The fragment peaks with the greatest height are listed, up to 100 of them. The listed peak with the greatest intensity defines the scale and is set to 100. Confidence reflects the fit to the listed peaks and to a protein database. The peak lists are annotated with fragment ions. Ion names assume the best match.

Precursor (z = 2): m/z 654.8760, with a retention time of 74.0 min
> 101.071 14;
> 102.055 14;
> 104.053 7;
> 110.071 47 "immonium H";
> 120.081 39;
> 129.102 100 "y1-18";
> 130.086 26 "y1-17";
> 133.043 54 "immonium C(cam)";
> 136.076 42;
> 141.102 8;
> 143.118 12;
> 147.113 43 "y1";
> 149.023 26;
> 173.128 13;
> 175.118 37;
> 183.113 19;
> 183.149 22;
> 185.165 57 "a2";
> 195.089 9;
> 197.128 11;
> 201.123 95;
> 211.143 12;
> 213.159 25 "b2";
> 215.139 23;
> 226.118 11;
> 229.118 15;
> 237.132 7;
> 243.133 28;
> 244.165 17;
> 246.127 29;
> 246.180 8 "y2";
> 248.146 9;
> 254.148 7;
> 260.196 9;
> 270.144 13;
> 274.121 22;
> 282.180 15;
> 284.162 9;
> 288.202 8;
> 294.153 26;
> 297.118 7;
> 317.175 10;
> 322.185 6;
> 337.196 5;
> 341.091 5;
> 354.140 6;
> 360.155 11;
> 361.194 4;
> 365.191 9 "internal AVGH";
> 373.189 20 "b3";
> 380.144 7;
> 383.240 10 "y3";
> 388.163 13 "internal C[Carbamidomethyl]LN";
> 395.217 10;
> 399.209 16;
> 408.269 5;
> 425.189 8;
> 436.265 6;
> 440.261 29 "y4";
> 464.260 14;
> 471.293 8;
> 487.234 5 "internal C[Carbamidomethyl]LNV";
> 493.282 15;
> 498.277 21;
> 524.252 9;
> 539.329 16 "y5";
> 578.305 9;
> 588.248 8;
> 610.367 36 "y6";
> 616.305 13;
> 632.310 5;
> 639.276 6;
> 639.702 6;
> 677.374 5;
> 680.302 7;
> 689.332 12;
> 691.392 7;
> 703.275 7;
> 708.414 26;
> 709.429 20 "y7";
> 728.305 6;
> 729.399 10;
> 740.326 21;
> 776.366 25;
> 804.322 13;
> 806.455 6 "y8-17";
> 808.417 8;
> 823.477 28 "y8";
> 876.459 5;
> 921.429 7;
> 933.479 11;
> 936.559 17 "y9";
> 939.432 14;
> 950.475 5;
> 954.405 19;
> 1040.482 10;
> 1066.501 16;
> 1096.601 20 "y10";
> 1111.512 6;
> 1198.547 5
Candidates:
1. VLC[Carbamidomethyl]LNVAVGHVK (0.99)
Elemental formula: C58H101N17O15S | Monoisotopic mass: 1307.7384 Da | Precursor mass error: -0.7 ppm | Explained intensity: 35% | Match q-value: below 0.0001 | Order taken from the database: V1-L2

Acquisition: The sample originates from Schistosoma mansoni. Experimental condition: material: male head; time: adult, 45 days after mouse infection; sex: male. Proteolysis was carried out with trypsin.